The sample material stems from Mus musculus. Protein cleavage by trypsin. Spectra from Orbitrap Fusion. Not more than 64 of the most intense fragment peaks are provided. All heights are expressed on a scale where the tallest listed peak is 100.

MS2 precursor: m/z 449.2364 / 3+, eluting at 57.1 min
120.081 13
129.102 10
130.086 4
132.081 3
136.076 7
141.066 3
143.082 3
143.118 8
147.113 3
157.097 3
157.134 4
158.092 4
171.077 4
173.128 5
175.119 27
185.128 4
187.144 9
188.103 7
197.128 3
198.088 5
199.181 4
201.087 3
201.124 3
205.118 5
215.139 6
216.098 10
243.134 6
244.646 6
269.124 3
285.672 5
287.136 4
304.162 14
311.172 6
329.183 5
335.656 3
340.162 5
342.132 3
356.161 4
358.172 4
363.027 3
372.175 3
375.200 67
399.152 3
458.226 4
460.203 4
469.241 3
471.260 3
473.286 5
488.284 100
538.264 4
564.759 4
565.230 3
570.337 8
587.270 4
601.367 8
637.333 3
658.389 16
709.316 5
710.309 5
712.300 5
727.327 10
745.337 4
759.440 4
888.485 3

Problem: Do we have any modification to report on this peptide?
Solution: No, none to report.

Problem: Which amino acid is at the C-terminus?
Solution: R, that is, arginine.

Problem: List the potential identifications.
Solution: NTIEETGILAER (99%)

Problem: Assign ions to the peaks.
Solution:
mz,ion
488.284,y4
375.200,y3
175.119,y1
658.389,y6
304.162,y2
727.327,b7-H2O
216.098,b2
187.144,int(TI-CO)
601.367,y5
188.103,y3(2+)
311.172,b3-H2O
215.139,int(TI)
243.134,int(IE)
244.646,y4(2+)
329.183,b3
198.088,b2-H2O
759.440,y7
358.172,y3-NH3
287.136,y2-NH3
158.092,y1-NH3
185.128,int(LA)
157.134,int(LA-CO)
745.337,b7
587.270,b5
458.226,b4
197.128,int(TI-H2O)
471.260,y4-NH3
888.485,y8
372.175,int(IEE)
201.087,int(AE)

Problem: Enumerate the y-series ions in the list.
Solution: y1, y2, y3, y4, y5, y6, y7 and y8.

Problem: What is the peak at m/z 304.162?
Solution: At m/z 304.162 the ion is y2, which denotes the last 2 residues (ER), charge 1+.

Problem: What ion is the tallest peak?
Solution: Ion: y4. m/z: 488.284. Corresponds to the last 4 residues (LAER), charge 1+.

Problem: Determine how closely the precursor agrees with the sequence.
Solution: With a calculated m/z of 449.2368, the error comes to -0.8 ppm.